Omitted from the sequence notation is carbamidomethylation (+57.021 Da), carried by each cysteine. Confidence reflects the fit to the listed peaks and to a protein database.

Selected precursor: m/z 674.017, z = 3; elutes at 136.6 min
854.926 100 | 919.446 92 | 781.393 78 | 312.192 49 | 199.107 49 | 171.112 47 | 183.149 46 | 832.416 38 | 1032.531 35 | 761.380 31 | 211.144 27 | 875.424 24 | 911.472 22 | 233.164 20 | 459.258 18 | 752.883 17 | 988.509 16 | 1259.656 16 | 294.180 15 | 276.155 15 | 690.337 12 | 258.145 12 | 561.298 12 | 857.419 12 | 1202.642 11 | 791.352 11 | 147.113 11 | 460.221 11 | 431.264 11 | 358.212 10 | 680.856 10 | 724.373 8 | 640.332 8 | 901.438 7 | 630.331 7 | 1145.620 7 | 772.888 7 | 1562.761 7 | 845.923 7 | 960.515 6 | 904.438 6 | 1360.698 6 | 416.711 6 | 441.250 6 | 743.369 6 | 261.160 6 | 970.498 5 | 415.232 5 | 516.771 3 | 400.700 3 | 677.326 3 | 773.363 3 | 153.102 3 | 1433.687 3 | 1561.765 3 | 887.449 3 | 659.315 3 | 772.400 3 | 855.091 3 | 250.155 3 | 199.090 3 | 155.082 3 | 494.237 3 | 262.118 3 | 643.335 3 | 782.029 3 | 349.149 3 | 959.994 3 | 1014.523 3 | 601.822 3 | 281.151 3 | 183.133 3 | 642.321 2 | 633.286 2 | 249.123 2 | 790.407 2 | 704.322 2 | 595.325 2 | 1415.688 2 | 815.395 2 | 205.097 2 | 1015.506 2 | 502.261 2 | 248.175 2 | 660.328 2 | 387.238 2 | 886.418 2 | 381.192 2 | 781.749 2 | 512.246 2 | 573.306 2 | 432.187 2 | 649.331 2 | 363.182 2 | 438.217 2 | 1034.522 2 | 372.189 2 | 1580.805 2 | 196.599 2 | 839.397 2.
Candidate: TPIFGGSTGGLLSAAEREEK
How sure: very strong
Competing matches: none close
Mods: none | Molecular formula: C87H142N24O31 | Matched intensity: 90% | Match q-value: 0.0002 | Measured neutral mass: 2019.029 Da
Fragment matches: 147.113 -> y(1), 171.112 -> a(2), 183.149 -> int PI-CO, 199.107 -> b(2), 205.097 -> int FG, 211.144 -> int PI, 233.164 -> int IF-CO, 258.145 -> y(2)-H2O, 261.160 -> int IF, 262.118 -> int FGG, 276.155 -> y(2), 281.151 -> y(4)(2+), 294.180 -> b(3)-H2O, 312.192 -> b(3), 349.149 -> int FGGS, 358.212 -> int PIF, 372.189 -> y(6)-H2O(2+), 381.192 -> y(6)(2+), 415.232 -> int PIFG, 416.711 -> y(7)(2+), 431.264 -> a(4), 441.250 -> b(4)-H2O, 459.258 -> b(4), 460.221 -> y(8)(2+), 516.771 -> y(9)(2+), 561.298 -> y(4), 573.306 -> b(6), 601.822 -> y(11)(2+), 630.331 -> y(12)(2+), 640.332 -> y(19)(3+), 642.321 -> b(7)-H2O, 660.328 -> b(7), 680.856 -> y(13)(2+), 690.337 -> y(5), 724.373 -> y(14)(2+), 743.369 -> b(8)-H2O, 752.883 -> y(15)(2+), 761.380 -> b(8), 772.888 -> y(16)-NH3(2+), 781.393 -> y(16)(2+), 815.395 -> y(7)-NH3, 832.416 -> y(7), 845.923 -> y(17)-H2O(2+), 854.926 -> y(17)(2+), 857.419 -> b(10)-H2O, 875.424 -> b(10), 901.438 -> y(8)-H2O, 911.472 -> y(18)(2+), 919.446 -> y(8), 959.994 -> y(19)(2+), 960.515 -> a(11), 970.498 -> b(11)-H2O, 988.509 -> b(11), 1014.523 -> y(9)-H2O, 1015.506 -> y(9)-NH3, 1032.531 -> y(9), 1145.620 -> y(10), 1202.642 -> y(11), 1259.656 -> b(14), 1360.698 -> y(13), 1561.765 -> y(16)

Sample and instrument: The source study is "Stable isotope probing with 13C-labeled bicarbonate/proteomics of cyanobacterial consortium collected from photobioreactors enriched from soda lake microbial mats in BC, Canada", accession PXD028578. The sample comes from Phormidium sp. OSCR. The peptides come from proteins digested with trypsin. Tandem mass spectra were obtained on Q Exactive by means of HCD fragmentation.